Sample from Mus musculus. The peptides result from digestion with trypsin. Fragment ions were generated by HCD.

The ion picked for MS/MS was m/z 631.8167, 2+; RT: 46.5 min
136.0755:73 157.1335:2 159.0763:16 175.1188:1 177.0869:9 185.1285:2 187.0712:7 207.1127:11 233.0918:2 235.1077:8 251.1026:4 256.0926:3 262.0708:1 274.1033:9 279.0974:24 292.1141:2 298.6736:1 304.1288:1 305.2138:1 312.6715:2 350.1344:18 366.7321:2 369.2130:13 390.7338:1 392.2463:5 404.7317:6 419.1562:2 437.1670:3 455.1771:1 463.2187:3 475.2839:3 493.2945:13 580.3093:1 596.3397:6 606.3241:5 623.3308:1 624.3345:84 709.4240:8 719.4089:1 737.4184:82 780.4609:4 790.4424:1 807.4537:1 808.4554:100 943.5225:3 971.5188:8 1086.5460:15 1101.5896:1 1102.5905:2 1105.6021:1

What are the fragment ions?
  177.0869 y_2+
  292.1141 y_3+
  455.1771 y_4+
  392.2463 b_1+
  493.2945 b_2+
  624.3345 b_3+
  737.4184 b_4+
  808.4554 b_5+
  971.5188 b_6+
  1086.5460 b_7+
  159.0763 y_2-H2O+
  274.1033 y_3-H2O+
  437.1670 y_4-H2O+
  475.2839 b_2-H2O+
  606.3241 b_3-H2O+
  719.4089 b_4-H2O+
  790.4424 b_5-H2O+
  596.3397 a_3+
  709.4240 a_4+
  780.4609 a_5+
  943.5225 a_6+
  157.1335 int LA-CO
  185.1285 int LA
  187.0712 int DA
  207.1127 int AY-CO
  235.1077 int AY
  251.1026 int YD-CO
  279.0974 int YD
  350.1344 int AYD
  463.2187 int LAYD
  136.0755 immonium Y
  305.2138 cleaved tag

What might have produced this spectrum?
[+304.2071]-STMLAYDAS 0.99

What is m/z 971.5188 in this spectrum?
The peak at m/z 971.5188 is the ion b_6+, which here means the first 6 residues (STMLAY), charge 1+.

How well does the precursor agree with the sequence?
The computed m/z is 631.8165; the error is therefore +0.3 ppm.

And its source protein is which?
Gamma-aminobutyric acid receptor subunit beta-2 (Gabrb2, P63137), residues 429 to 437.